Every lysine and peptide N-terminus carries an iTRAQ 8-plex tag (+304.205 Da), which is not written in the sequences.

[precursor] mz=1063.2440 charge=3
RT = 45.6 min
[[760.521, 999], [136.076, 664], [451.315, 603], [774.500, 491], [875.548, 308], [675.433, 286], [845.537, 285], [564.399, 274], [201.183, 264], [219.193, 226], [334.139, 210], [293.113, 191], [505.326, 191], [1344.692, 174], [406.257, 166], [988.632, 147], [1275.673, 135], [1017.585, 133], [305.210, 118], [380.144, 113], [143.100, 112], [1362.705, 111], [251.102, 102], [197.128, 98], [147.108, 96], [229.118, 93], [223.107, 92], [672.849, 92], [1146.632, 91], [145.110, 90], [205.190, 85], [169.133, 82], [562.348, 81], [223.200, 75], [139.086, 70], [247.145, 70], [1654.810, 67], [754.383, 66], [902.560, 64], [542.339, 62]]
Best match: TVGLVAGDEESYEVFADLLDPVIK
Probability: 0.99
Modified residues: only the fixed ones; Formula: C131[13C]14H231N31[15N]2O46; Monoisotopic mass: 3186.7161 Da; Mass error: -1.9 ppm; Bonds covered: 17 of 23; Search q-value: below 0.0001; Neutral mass: 3186.710 Da
Labelled peaks: immonium Y (136.08), int. PV-CO (169.13), int. PV (197.13), int. SY-CO (223.11), int. EV (229.12), int. VF (247.15), int. SY (251.10), int. YE (293.11), tag ion (305.21), int. FAD (334.14), int. ESY (380.14), b1+ (406.26), y1+ (451.32), b2+ (505.33), b3+ (562.35), y2+ (564.40), b4+ (675.43), y4+ (760.52), b5+ (774.50), b6+ (845.54), y5+ (875.55), b7+ (902.56), y6+ (988.63), b8+ (1017.59), b9+ (1146.63), b10+ (1275.67), b11-H2O+ (1344.69), b11+ (1362.71), b13+ (1654.81)

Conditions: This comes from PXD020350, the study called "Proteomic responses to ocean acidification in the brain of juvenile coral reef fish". The specimen is from Acanthochromis polyacanthus. Sample details: material: whole brain; time: juvenile, 5 weeks old; extract: protein, tryptic peptides, SCX fractionated; mixed channels: control and elevated CO2 (short-term, long-term, inter-generational) for sensitive and tolerant parental phenotypes. Cleavage enzyme: trypsin. The data come from Q Exactive HF.